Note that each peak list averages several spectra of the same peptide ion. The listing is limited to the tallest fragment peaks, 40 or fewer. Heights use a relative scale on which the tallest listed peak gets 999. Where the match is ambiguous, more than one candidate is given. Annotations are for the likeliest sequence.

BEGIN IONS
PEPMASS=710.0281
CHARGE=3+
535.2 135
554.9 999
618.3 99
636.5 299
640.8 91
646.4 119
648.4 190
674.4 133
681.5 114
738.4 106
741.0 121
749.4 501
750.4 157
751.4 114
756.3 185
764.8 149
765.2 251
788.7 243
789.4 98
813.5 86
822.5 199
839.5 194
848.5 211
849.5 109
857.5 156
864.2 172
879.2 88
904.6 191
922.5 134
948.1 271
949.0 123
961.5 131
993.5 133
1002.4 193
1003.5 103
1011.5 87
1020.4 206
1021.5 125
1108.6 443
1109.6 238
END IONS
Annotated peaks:
535.2  y5
648.4  y6
749.4  y7
848.5  y8
1011.5  y9
1108.6  y10
554.9  y10++
636.5  y11++
765.2  y14++
822.5  y15++
879.2  y16++
756.3  b7
857.5  b8
1020.4  b9
640.8  b11++
741.0  b13++
904.6  b16++
948.1  b17++
738.4  b7-H2O
839.5  b8-H2O
681.5  b12-H2O++
750.4  y7 isotope
849.5  y8 isotope
1021.5  b9 isotope
1109.6  y10 isotope
Candidate: EIELDGVTYPYVTIDVSSK (very strong, 99%)
PTMs: none
Chemical formula: C96H150N20O34
Calculated mass: 2127.0623 Da
Explained intensity: 74%
Bond coverage: 13 of 18
Protein: Large ribosomal subunit protein bL31B (ykgM, P0A7N1)

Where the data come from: Species: Escherichia coli. MS2 fragmentation method: CID. Fragments were measured at unit resolution, so match them within 0.5 m/z.